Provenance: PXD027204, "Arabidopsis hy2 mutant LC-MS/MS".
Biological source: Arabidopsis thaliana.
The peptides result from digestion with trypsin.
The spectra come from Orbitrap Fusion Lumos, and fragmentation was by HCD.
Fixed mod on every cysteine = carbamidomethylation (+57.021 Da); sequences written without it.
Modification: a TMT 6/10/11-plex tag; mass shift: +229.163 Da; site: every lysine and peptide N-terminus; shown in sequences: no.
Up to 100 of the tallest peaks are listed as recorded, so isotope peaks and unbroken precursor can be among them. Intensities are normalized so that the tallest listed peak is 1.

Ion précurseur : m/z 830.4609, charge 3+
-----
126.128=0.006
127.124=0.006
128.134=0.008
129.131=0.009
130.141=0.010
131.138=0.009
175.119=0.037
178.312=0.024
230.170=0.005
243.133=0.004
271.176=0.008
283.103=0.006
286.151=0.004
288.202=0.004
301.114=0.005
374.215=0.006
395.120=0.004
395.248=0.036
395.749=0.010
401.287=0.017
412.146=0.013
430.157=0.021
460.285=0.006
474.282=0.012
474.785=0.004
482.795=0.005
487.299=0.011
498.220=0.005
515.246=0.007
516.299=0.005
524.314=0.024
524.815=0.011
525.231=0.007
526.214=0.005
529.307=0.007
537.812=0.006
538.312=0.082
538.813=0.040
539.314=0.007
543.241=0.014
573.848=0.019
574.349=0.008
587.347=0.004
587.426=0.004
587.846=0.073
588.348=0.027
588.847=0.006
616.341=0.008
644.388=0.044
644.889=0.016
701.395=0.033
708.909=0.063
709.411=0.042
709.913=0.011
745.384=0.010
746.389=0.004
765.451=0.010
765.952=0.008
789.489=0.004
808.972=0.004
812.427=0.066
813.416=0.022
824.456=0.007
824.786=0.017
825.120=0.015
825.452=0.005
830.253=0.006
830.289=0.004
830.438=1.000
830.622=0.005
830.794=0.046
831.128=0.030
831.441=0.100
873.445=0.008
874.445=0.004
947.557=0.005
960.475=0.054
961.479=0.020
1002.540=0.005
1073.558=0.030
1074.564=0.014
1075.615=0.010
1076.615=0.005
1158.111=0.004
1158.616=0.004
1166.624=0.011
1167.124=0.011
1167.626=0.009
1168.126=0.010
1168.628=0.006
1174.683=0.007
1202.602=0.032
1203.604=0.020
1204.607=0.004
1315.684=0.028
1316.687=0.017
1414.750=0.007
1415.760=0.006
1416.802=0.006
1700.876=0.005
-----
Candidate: KSDGTQVLEISQEELAQR, confident, 99%
Calculated mass: 2488.3539 Da | Precursor error: +2.8 ppm | Bonds covered: 14 of 17 | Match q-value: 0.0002 | Order not shown by the fragments: S2-D3, G4-T5, A16-Q17
Fragment matches: 175.119 [y1], 374.215 [y3], 487.299 [y4], 616.341 [y5], 745.384 [y6], 873.445 [y7], 960.475 [y8], 1073.558 [y9], 1202.602 [y10], 1315.684 [y11], 1414.750 [y12], 1700.876 [y15], 587.426 [b1], 789.489 [b3], 395.248 [b3++], 947.557 [b5], 474.282 [b5++], 1075.615 [b6], 538.312 [b6++], 1174.683 [b7], 587.846 [b7++], 644.388 [b8++], 1416.802 [b9], 708.909 [b9++], 765.451 [b10++], 808.972 [b11++], 286.151 [y2-NH3], 529.307 [b6-H2O++], 824.456 [precursor-H2O+++], 824.786 [precursor-NH3+++], 243.133 [internal LE], 230.170 [whole tag], 126.128 [tag reporter], 127.124 [tag reporter], 128.134 [tag reporter], 129.131 [tag reporter], 130.141 [tag reporter], 131.138 [tag reporter], 395.749 [b3++ isotope], 474.785 [b5++ isotope], 538.813 [b6++ isotope], 539.314 [b6++ 2nd isotope], 588.348 [b7++ isotope], 588.847 [b7++ 2nd isotope], 644.889 [b8++ isotope], 709.411 [b9++ isotope], 709.913 [b9++ 2nd isotope], 746.389 [y6 isotope], 765.952 [b10++ isotope], 825.120 [precursor-NH3+++ isotope], 825.452 [precursor-NH3+++ 2nd isotope], 874.445 [y7 isotope], 961.479 [y8 isotope], 1074.564 [y9 isotope], 1076.615 [b6 isotope], 1203.604 [y10 isotope], 1204.607 [y10 2nd isotope], 1316.687 [y11 isotope], 1415.760 [y12 isotope]